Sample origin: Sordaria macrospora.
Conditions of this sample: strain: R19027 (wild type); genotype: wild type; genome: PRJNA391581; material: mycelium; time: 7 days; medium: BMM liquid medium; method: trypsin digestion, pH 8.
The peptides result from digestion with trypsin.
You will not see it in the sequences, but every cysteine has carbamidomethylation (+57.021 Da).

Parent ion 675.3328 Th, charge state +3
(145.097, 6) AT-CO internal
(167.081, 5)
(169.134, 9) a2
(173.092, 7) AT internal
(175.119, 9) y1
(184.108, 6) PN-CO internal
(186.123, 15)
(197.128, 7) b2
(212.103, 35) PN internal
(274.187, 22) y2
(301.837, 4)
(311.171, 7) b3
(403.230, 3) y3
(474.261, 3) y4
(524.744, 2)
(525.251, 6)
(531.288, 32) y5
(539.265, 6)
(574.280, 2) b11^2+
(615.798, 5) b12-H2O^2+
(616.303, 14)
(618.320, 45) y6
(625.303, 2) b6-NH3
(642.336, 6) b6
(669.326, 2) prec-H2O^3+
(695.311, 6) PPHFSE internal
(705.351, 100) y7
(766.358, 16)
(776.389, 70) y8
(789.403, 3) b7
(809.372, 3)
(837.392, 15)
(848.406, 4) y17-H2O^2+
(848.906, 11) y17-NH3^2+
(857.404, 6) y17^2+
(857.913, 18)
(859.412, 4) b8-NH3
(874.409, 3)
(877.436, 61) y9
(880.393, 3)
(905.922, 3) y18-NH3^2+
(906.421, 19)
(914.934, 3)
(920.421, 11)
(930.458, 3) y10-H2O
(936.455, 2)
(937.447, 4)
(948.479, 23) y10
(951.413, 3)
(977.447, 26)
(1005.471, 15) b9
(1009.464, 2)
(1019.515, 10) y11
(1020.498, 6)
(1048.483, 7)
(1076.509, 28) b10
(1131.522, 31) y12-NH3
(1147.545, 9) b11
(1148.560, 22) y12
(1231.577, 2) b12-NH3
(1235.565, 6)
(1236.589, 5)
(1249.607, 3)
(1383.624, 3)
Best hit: VPNPPHFSEAATASSGAEVR
ID confidence: almost certain
PTMs: none | Precursor mass error: +0.3 ppm | Explained intensity: 75% | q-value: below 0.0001 | Source protein: aromatic-amino-acid transaminase (SMACR_04612, A0A8S9A1H6) | Residues: 145-164 | Taxon: Sordaria macrospora